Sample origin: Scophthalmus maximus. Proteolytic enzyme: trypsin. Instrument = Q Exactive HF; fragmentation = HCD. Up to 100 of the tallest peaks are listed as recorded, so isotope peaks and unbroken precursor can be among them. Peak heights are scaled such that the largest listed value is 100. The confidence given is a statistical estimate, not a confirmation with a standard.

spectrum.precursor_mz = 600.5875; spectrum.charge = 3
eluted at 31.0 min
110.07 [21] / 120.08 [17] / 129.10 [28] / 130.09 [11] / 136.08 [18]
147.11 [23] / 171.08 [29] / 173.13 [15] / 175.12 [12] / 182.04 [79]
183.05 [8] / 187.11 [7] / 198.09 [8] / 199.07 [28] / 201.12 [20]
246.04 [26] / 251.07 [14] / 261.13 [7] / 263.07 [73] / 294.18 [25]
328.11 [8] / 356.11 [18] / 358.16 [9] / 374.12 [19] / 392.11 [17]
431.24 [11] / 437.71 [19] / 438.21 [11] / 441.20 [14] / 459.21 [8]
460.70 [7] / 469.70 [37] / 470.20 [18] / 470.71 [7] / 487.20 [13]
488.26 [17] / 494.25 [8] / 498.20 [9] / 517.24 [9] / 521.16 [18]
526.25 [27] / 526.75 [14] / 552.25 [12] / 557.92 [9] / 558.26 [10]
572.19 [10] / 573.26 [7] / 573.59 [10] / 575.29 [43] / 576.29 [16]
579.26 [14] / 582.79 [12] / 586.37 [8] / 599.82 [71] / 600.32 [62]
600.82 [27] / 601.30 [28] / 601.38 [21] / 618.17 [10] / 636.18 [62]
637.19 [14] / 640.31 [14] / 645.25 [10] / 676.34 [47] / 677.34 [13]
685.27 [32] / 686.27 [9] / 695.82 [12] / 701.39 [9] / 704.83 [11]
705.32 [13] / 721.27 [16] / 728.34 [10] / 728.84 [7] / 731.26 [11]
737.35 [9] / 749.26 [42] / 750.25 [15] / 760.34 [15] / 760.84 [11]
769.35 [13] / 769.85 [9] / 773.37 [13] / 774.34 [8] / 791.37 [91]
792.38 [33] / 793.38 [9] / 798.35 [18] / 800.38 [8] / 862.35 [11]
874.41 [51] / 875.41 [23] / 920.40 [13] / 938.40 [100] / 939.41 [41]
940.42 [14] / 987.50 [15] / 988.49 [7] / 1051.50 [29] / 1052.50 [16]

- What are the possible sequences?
  DM(+15.99)EEDIIM(+15.99)DTSGHFK
Confidence in the match: confident

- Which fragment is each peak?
  147.11 [y1] | 294.18 [y2] | 431.24 [y3] | 488.26 [y4] | 575.29 [y5] | 676.34 [y6] | 791.37 [y7] | 938.40 [y8] | 469.70 [y8^2] | 1051.50 [y9] | 526.25 [y9^2] | 582.79 [y10^2] | 640.31 [y11^2] | 704.83 [y12^2] | 769.35 [y13^2] | 263.07 [b2] | 392.11 [b3] | 521.16 [b4] | 636.18 [b5] | 749.26 [b6] | 862.35 [b7] | 129.10 [y1-H2O] | 130.09 [y1-NH3] | 774.34 [y7-NH3] | 874.41 [y8-CH4SO] | 920.40 [y8-H2O] | 437.71 [y8-CH4SO^2] | 460.70 [y8-H2O^2] | 494.25 [y9-CH4SO^2] | 517.24 [y9-H2O^2] | 695.82 [y12-H2O^2] | 737.35 [y13-CH4SO^2] | 760.34 [y13-H2O^2] | 199.07 [b2-CH4SO] | 328.11 [b3-CH4SO] | 572.19 [b5-CH4SO] | 618.17 [b5-H2O] | 685.27 [b6-CH4SO] | 731.26 [b6-H2O] | 798.35 [b7-CH4SO] | 721.27 [a6] | 579.26 [precursor-CH4SO^3] | 261.13 [internal IM(+15.99)] | 356.11 [internal EED-H2O] | 358.16 [internal EDI] | 374.12 [internal EED] | 487.20 [internal EEDI] | 110.07 [H immonium] | 120.08 [F immonium] | 438.21 [y8-CH4SO^2 M+1] | 470.20 [y8^2 M+1] | 470.71 [y8^2 M+2] | 526.75 [y9^2 M+1] | 576.29 [y5 M+1] | 637.19 [b5 M+1] | 677.34 [y6 M+1] | 686.27 [b6-CH4SO M+1] | 705.32 [y12^2 M+1] | 760.84 [y13-H2O^2 M+1] | 769.85 [y13^2 M+1] | 792.38 [y7 M+1] | 793.38 [y7 M+2] | 875.41 [y8-CH4SO M+1] | 939.41 [y8 M+1] | 940.42 [y8 M+2] | 1052.50 [y9 M+1]

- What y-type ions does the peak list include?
  y1, y2, y3, y4, y5, y6, y7, y8, y9, y10, y11, y12 and y13.

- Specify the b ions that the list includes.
  b2, b3, b4, b5, b6 and b7.

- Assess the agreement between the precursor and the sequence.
  Computed m/z 600.5869, giving +0.9 ppm error.